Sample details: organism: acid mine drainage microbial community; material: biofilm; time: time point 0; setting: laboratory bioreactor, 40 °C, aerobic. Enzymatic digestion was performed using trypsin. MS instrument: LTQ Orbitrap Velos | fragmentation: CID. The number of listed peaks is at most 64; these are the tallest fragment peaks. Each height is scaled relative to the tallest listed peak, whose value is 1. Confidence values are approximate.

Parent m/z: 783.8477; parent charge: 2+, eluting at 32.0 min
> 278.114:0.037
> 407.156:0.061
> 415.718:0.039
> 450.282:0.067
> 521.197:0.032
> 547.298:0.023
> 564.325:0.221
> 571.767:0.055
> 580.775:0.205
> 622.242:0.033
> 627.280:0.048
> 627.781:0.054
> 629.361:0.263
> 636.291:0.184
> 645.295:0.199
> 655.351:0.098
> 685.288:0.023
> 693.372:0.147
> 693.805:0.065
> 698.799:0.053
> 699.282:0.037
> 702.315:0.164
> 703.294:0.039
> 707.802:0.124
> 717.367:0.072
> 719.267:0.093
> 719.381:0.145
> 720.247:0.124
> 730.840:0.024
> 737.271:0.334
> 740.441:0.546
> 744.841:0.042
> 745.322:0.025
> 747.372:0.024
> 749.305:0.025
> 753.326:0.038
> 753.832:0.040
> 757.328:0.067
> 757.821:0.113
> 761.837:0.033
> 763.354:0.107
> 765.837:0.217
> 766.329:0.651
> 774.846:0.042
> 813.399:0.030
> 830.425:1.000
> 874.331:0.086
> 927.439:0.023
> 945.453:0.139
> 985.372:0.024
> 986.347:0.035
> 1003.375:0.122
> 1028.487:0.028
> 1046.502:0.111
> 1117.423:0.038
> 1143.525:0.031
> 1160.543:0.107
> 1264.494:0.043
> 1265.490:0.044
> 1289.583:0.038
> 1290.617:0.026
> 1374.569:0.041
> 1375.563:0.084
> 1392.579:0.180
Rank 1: YNENTDHENFKR
Certainty: 99%
PTMs: none; Formula: C66H95N21O24; Share of listed intensity explained: 60%; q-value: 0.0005
Peak annotations:
> 278.114:0.037 = b2
> 407.156:0.061 = b3
> 415.718:0.039 = y6++
> 450.282:0.067 = y3
> 521.197:0.032 = b4
> 547.298:0.023 = y4-NH3
> 564.325:0.221 = y4
> 571.767:0.055 = y9-H2O++
> 580.775:0.205 = y9++
> 622.242:0.033 = b5
> 627.280:0.048 = ?
> 627.781:0.054 = ?
> 629.361:0.263 = ?
> 636.291:0.184 = y10-H2O++
> 645.295:0.199 = y10++
> 655.351:0.098 = ?
> 685.288:0.023 = ?
> 693.372:0.147 = y5
> 693.805:0.065 = y11-NH3++
> 698.799:0.053 = ?
> 699.282:0.037 = ?
> 702.315:0.164 = y11++
> 703.294:0.039 = ?
> 707.802:0.124 = ?
> 717.367:0.072 = ?
> 719.267:0.093 = b6-H2O
> 719.381:0.145 = ?
> 720.247:0.124 = b6-NH3
> 730.840:0.024 = ?
> 737.271:0.334 = b6
> 740.441:0.546 = ?
> 744.841:0.042 = ?
> 745.322:0.025 = ?
> 747.372:0.024 = ?
> 749.305:0.025 = ?
> 753.326:0.038 = ?
> 753.832:0.040 = ?
> 757.328:0.067 = ?
> 757.821:0.113 = ?
> 761.837:0.033 = ?
> 763.354:0.107 = ?
> 765.837:0.217 = ?
> 766.329:0.651 = ?
> 774.846:0.042 = precursor-H2O++
> 813.399:0.030 = y6-NH3
> 830.425:1.000 = y6
> 874.331:0.086 = b7
> 927.439:0.023 = y7-H2O
> 945.453:0.139 = y7
> 985.372:0.024 = b8-H2O
> 986.347:0.035 = b8-NH3
> 1003.375:0.122 = b8
> 1028.487:0.028 = y8-H2O
> 1046.502:0.111 = y8
> 1117.423:0.038 = b9
> 1143.525:0.031 = y9-NH3
> 1160.543:0.107 = y9
> 1264.494:0.043 = b10
> 1265.490:0.044 = b10 M+1
> 1289.583:0.038 = y10
> 1290.617:0.026 = ?
> 1374.569:0.041 = b11-H2O
> 1375.563:0.084 = b11-NH3
> 1392.579:0.180 = b11